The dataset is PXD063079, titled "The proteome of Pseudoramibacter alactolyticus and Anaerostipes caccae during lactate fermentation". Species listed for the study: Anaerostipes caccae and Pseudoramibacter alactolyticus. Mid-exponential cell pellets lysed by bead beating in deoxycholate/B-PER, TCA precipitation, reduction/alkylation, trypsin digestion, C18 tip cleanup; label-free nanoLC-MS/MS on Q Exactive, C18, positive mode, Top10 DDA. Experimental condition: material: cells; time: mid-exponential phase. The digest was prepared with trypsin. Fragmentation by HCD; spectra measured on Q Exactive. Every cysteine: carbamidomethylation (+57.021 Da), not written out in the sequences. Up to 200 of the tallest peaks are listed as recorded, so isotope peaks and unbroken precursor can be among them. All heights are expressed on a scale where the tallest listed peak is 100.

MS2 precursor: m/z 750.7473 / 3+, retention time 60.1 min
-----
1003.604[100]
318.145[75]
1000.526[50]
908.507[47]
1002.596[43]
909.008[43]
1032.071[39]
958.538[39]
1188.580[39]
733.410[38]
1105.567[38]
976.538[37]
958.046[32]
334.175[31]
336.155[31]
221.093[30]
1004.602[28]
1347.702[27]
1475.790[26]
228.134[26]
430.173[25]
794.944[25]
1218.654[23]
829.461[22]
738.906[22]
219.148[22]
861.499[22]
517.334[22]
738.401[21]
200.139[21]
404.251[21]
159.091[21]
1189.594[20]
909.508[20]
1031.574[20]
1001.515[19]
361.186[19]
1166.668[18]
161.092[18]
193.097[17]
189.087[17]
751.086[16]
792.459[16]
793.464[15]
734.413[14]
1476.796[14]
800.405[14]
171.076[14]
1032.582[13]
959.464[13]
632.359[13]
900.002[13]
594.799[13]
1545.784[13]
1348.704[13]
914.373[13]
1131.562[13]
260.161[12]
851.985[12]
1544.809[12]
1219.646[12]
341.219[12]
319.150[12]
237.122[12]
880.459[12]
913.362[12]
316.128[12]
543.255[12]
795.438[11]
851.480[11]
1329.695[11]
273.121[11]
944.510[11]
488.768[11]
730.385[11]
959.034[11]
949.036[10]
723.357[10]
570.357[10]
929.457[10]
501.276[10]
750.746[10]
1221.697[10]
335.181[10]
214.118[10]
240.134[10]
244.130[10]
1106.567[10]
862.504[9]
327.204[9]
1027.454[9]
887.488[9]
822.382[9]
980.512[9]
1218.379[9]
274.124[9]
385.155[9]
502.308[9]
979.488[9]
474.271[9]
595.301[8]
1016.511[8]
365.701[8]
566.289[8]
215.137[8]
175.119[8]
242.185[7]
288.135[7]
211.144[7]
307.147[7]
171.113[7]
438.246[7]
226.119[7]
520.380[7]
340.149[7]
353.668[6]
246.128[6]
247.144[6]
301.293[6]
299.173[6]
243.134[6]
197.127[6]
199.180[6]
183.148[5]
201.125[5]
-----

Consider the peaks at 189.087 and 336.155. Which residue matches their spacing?
The match is phenylalanine (F): gap 147.068, residue mass 147.068.

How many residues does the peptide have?
Residue count: 20.

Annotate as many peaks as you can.
404.251 is y4, 517.334 is y5, 632.359 is y6, 733.410 is y7, 861.499 is y8, 976.538 is y9, 488.768 is y9^2, 1105.567 is y10, 1218.654 is y11, 1347.702 is y12, 1475.790 is y13, 738.401 is y13^2, 794.944 is y14^2, 851.480 is y15^2, 908.507 is y16^2, 958.046 is y17^2, 1031.574 is y18^2, 189.087 is b2, 336.155 is b3, 242.185 is y2-H2O, 1329.695 is y12-H2O, 900.002 is y16-NH3^2, 949.036 is y17-H2O^2, 171.076 is b2-H2O, 318.145 is b3-H2O, 161.092 is a2, 750.746 is parent^3, 327.204 is VNL internal, 341.219 is NLI internal, 361.186 is FVN internal, 474.271 is FVNL internal, 319.150 is b3-H2O isotope, 734.413 is y7 isotope, 738.906 is y13^2 isotope, 751.086 is parent^3 isotope, 795.438 is y14^2 isotope, 851.985 is y15^2 isotope, 862.504 is y8 isotope, 909.008 is y16^2 isotope, 909.508 is y16^2 2nd isotope, 1032.071 is y18^2 isotope, 1032.582 is y18^2 2nd isotope, 1106.567 is y10 isotope, 1348.704 is y12 isotope, 1476.796 is y13 isotope

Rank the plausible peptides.
1. STFVNLIKELEDKTDISGIK | 99%

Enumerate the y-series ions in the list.
y4, y5, y6, y7, y8, y9, y10, y11, y12, y13, y14, y15, y16, y17 and y18.

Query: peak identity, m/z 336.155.
m/z 336.155 corresponds to b3, i.e. the first 3 residues (STF), charge 1+.